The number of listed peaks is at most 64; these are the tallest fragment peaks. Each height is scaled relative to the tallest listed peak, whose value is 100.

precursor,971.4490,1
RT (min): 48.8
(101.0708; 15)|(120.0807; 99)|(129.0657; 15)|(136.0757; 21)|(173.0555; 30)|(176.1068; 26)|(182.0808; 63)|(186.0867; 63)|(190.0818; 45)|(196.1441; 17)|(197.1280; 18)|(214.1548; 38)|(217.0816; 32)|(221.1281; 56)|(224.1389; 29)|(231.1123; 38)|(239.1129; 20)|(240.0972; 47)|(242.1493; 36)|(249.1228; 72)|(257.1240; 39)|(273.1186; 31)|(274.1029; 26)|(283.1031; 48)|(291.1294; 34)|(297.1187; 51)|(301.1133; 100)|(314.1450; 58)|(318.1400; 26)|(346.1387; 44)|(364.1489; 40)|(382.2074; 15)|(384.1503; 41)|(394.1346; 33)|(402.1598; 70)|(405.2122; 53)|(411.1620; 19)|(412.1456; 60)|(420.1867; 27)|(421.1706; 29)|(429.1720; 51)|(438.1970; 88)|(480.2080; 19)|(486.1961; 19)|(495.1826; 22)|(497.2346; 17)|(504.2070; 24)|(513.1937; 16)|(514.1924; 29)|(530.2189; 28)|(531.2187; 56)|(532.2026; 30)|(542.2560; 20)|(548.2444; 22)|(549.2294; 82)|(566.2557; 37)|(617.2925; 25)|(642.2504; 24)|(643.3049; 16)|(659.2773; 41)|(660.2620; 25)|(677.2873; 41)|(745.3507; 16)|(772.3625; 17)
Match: QGSFQELY 0.75; or QQQYELY 0.20
The evidence is split between these peptides.
Fragment matches (first sequence): a1 101.0708, F immonium 120.0807, Y immonium 136.0757, y1 182.0808, b2 186.0867, b3 273.1186, b4 420.1867, b5-NH3 531.2187, b5 548.2444, b6-H2O 659.2773, b6-NH3 660.2620, b6 677.2873, b7-H2O 772.3625

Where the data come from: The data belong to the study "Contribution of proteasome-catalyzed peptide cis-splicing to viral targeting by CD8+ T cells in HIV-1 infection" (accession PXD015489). organism=Homo sapiens. Sample conditions: strain: C8166; material: T cell line cells; treatment: uninfected; extract: HLA class I-bound peptides (W6/32 immunoprecipitation). Which protease was used? None; the peptides were measured undigested. Spectrometer: Orbitrap Fusion Lumos.